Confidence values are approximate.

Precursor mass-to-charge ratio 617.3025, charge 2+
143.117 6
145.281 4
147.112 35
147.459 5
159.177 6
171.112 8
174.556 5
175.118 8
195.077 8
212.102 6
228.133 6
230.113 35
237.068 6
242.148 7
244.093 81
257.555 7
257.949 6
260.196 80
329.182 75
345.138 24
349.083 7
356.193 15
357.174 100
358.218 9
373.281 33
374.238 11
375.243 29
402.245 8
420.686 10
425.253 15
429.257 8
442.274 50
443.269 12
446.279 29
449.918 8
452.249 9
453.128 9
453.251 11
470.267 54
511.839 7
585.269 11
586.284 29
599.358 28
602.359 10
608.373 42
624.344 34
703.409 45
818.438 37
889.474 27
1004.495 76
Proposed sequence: TQDADTTVQVR
Conf.: probable, 90%
Modifications: none
Calculated monoisotopic mass: 1232.5997 Da
Mass error: -7.5 ppm
Intensity explained: 29%
Bond coverage: 7 of 10
Taxon: Bdellovibrio bacteriovorus
Order not fixed by the main ion series: T1-Q2, T7-V8, Q9-V10
Annotated peaks: 175.118 = y1, 212.102 = b2-H2O, 230.113 = b2, 329.182 = internal-TVQ, 345.138 = b3, 402.245 = y3, 602.359 = y5, 703.409 = y6, 818.438 = y7, 889.474 = y8, 1004.495 = y9

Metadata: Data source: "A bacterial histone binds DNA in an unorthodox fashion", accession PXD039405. The sample: organism: Bdellovibrio bacteriovorus; material: cells; extract: whole cell extract; method: Q Exactive, HCD, 120 min gradient. The digestion used trypsin. Fragmentation | HCD.